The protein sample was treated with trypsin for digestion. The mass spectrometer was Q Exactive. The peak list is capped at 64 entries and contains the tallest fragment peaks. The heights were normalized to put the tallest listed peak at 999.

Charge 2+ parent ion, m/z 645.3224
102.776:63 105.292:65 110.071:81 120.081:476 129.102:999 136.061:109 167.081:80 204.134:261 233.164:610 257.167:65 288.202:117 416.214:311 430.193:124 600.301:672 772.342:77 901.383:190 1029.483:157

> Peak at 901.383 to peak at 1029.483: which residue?
The two peaks differ by 128.100; this matches lysine (K), residue mass 128.095.

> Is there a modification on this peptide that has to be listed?
No, nothing to report.

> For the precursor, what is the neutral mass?
1288.630 Da, the result of (m/z minus 1.00728) times 2.

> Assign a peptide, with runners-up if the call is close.
FIKEGDPSPDGK, probability 0.99

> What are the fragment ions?
120.081  immonium F
129.102  y1-H2O
204.134  y2
233.164  a2
416.214  y4
430.193  int(KEGD)
600.301  y6
772.342  y8
901.383  y9
1029.483  y10